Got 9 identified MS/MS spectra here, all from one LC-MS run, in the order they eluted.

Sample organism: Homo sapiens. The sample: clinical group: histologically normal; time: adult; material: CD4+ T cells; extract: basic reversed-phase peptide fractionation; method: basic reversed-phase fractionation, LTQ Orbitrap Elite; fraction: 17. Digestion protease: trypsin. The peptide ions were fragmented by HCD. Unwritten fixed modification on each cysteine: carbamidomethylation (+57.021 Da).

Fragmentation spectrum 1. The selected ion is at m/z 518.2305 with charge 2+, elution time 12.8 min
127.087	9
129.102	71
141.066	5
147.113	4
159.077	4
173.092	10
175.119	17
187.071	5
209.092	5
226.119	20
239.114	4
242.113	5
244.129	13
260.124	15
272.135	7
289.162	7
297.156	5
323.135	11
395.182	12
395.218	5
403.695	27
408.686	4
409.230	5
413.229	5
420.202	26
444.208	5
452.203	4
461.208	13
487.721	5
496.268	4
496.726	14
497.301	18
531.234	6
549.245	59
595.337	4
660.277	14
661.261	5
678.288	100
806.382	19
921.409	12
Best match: [Carbamyl]-ADKEEMNR
Assignment confidence: 99%
Other candidates: n/a
Elemental formula: C39H66N14O17S; Explained intensity: 59%
Peak annotations: y1 at 175.119, internal DK at 244.129, y2-NH3 at 272.135, y2 at 289.162, y6-NH3(2+) at 395.182, y6(2+) at 403.695, y3 at 420.202, y7-H2O(2+) at 452.203, y7(2+) at 461.208, y4-H2O at 531.234, y4 at 549.245, y5-H2O at 660.277, y5-NH3 at 661.261, y5 at 678.288, y6 at 806.382, y7 at 921.409

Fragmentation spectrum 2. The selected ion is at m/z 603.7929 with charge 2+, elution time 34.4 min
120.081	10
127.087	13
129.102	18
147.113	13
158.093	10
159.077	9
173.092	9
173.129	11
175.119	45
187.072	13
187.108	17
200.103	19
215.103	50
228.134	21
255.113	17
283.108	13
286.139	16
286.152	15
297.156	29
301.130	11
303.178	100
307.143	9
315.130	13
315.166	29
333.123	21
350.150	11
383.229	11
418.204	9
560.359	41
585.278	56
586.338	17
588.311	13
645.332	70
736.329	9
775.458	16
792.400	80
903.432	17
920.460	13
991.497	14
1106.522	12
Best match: VDAQFGGIDQR via the M+1 peak
Assignment confidence: 90%
Other candidates: n/a
Elemental formula: C51H80N16O18; Explained intensity: 60%
Peak annotations: F immonium at 120.081, y1-NH3 at 158.093, internal DA-CO at 159.077, y1 at 175.119, internal DA at 187.072, a2 at 187.108, internal AQ at 200.103, b2 at 215.103, internal GGI at 228.134, b3 at 286.139, y2-NH3 at 286.152, y2 at 303.178, internal DAQ at 315.130, y3 at 418.204, y5 at 588.311, y6 at 645.332, y7 at 792.400, y8 at 920.460, y9 at 991.497, y10 at 1106.522

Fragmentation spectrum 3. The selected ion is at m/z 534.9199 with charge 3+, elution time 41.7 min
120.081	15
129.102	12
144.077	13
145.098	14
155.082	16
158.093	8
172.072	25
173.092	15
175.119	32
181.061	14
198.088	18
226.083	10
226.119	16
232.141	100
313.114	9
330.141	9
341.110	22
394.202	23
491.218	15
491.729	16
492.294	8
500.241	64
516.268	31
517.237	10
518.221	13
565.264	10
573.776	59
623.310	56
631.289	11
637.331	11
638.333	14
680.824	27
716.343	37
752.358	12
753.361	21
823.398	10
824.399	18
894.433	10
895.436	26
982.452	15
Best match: [Carbamyl]-QADVFPDRDHFGR
Assignment confidence: 99%
Other candidates: n/a
Elemental formula: C69H99N23O22; Explained intensity: 67%
Peak annotations: F immonium at 120.081, a1 at 144.077, y1-NH3 at 158.093, b1 at 172.072, y1 at 175.119, b2-NH3 at 226.083, y2 at 232.141, a3 at 330.141, b3-NH3 at 341.110, y6(2+) at 394.202, y8-NH3(2+) at 491.729, y8(2+) at 500.241, y4 at 516.268, y9-NH3(2+) at 565.264, y9(2+) at 573.776, y10(2+) at 623.310, y5 at 631.289, y11(2+) at 680.824, y12(2+) at 716.343, y8-NH3 at 982.452

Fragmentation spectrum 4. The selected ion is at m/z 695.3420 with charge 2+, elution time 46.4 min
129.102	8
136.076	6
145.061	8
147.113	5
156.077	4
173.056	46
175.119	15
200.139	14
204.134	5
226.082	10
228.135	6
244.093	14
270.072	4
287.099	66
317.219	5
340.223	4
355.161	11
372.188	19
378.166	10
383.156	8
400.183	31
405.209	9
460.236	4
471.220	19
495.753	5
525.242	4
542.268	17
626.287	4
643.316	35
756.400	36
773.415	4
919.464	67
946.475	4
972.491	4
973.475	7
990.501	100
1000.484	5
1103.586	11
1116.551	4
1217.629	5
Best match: [Carbamyl]-ENIAYLTHTER
Assignment confidence: 99%
Other candidates: n/a
Elemental formula: C59H92N18O21; Explained intensity: 86%
Peak annotations: Y immonium at 136.076, a1 at 145.061, b1 at 173.056, y1 at 175.119, internal NI-CO at 200.139, internal NI at 228.135, b2-NH3 at 270.072, b2 at 287.099, a3 at 372.188, b3-NH3 at 383.156, b3 at 400.183, y3 at 405.209, y7(2+) at 460.236, b4 at 471.220, y8(2+) at 495.753, y4-NH3 at 525.242, y4 at 542.268, y5-NH3 at 626.287, y5 at 643.316, y6 at 756.400, y7 at 919.464, y8-H2O at 972.491, y8-NH3 at 973.475, y8 at 990.501, y9 at 1103.586, y10 at 1217.629

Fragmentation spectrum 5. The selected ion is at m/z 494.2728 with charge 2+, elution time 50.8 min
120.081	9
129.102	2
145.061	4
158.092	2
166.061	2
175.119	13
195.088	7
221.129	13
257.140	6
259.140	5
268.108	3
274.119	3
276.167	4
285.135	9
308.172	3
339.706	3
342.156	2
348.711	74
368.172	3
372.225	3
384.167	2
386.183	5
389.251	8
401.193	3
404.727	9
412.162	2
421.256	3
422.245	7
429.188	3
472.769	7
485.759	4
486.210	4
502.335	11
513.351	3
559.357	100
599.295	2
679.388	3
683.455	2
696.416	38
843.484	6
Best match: [Carbamyl]-TFHGLLTR
Assignment confidence: 99%
Other candidates: n/a
Elemental formula: C44H70N14O12; Explained intensity: 86%
Peak annotations: F immonium at 120.081, b1 at 145.061, y1-NH3 at 158.092, y1 at 175.119, internal HG at 195.088, internal FH-CO at 257.140, y2-NH3 at 259.140, b2-H2O at 274.119, y2 at 276.167, internal FH at 285.135, internal HGL at 308.172, y6-H2O(2+) at 339.706, internal FHG at 342.156, y6(2+) at 348.711, y3-NH3 at 372.225, y3 at 389.251, a3 at 401.193, internal HGLL at 421.256, y7(2+) at 422.245, b3 at 429.188, precursor-NH3(2+) at 485.759, b4 at 486.210, y4 at 502.335, y5 at 559.357, b5 at 599.295, y6-NH3 at 679.388, y6 at 696.416, y7 at 843.484

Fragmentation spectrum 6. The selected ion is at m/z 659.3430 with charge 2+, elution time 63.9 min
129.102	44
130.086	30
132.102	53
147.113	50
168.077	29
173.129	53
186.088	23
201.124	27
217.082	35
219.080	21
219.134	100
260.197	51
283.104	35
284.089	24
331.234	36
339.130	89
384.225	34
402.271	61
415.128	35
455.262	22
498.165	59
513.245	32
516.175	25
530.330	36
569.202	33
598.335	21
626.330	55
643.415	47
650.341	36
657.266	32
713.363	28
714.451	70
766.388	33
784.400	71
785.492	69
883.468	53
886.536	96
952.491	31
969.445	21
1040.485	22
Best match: QGN[Deamidated]MTAALQAALK
Assignment confidence: 99%
Other candidates: n/a
Elemental formula: C55H96N16O19S; Explained intensity: 53%
Peak annotations: y1-H2O at 129.102, y1-NH3 at 130.086, y1 at 147.113, b2-H2O at 168.077, b2 at 186.088, y2 at 260.197, b3-H2O at 283.104, b3-NH3 at 284.089, y3 at 331.234, internal AALQ at 384.225, y4 at 402.271, b4-NH3 at 415.128, b5-NH3 at 516.175, y5 at 530.330, y6 at 643.415, precursor-H2O(2+) at 650.341, b7-H2O at 657.266, y7 at 714.451, y8 at 785.492, y9 at 886.536, b10-H2O at 969.445, b11-H2O at 1040.485

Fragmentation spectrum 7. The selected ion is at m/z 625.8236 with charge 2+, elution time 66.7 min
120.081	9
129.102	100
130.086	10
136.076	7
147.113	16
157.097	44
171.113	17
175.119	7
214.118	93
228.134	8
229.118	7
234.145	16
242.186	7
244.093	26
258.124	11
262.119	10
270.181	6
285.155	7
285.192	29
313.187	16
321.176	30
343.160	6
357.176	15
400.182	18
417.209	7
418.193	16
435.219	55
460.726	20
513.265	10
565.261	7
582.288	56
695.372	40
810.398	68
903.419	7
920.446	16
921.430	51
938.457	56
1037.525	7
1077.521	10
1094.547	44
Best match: [Carbamyl]-LGVQDLFNSSK
Assignment confidence: 99%
Other candidates: n/a
Elemental formula: C54H87N15O19; Explained intensity: 93%
Peak annotations: F immonium at 120.081, a1 at 129.102, y1-NH3 at 130.086, y1 at 147.113, b1 at 157.097, b2 at 214.118, internal VQ at 228.134, internal DL at 229.118, y2 at 234.145, internal QD at 244.093, internal FN at 262.119, internal GVQ at 285.155, a3 at 285.192, b3 at 313.187, y3 at 321.176, internal VQD at 343.160, internal QDL at 357.176, internal GVQD at 400.182, y4-H2O at 417.209, y4-NH3 at 418.193, y4 at 435.219, y8-H2O(2+) at 460.726, y5-NH3 at 565.261, y5 at 582.288, y6 at 695.372, y7 at 810.398, y8-H2O at 920.446, y8-NH3 at 921.430, y8 at 938.457, y9 at 1037.525, y10-NH3 at 1077.521, y10 at 1094.547

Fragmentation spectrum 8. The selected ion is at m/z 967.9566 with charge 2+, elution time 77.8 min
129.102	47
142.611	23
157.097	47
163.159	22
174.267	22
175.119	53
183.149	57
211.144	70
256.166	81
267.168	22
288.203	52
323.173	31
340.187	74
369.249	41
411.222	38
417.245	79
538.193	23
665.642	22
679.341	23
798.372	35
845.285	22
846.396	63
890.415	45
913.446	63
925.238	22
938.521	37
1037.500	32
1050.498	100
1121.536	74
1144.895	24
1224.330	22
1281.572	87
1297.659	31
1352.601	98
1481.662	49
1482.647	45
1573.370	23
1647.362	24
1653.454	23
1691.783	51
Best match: [Carbamyl]-LSPLEACAHSFFDELR
Assignment confidence: 99%
Other candidates: n/a
Elemental formula: C85H127N23O27S; Explained intensity: 62%
Peak annotations: a1 at 129.102, b1 at 157.097, y1 at 175.119, internal PL-CO at 183.149, internal PL at 211.144, y2 at 288.203, b3-H2O at 323.173, internal PLE at 340.187, internal PLEA at 411.222, y3 at 417.245, y5 at 679.341, y14(2+) at 846.396, y7 at 913.446, y8 at 1050.498, y9 at 1121.536, y10 at 1281.572, y11 at 1352.601, y14 at 1691.783

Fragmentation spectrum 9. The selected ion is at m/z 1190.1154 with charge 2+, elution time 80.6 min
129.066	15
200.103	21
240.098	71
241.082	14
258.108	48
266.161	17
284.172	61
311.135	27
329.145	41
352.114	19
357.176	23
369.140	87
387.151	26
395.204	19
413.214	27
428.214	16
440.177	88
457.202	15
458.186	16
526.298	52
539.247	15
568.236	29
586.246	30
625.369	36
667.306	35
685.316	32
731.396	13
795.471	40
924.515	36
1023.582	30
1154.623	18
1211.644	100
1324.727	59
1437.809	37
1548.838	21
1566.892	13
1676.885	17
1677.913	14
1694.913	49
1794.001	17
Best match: EQEAQVEQLLGMVEGLVLEHK
Assignment confidence: 99%
Other candidates: n/a
Elemental formula: C103H171N27O35S; Explained intensity: 91%
Peak annotations: internal AQ at 200.103, b2-H2O at 240.098, b2-NH3 at 241.082, b2 at 258.108, y2-H2O at 266.161, y2 at 284.172, internal QEA-H2O at 311.135, internal QEA at 329.145, internal QVE at 357.176, b3-H2O at 369.140, b3 at 387.151, y3-H2O at 395.204, y3 at 413.214, internal EAQV at 428.214, b4-H2O at 440.177, internal QEAQ at 457.202, b4 at 458.186, y4 at 526.298, b5-H2O at 568.236, b5 at 586.246, y5 at 625.369, b6-H2O at 667.306, b6 at 685.316, y7 at 795.471, y8 at 924.515, y9 at 1023.582, y10 at 1154.623, y11 at 1211.644, y12 at 1324.727, y13 at 1437.809, y14-NH3 at 1548.838, y15 at 1694.913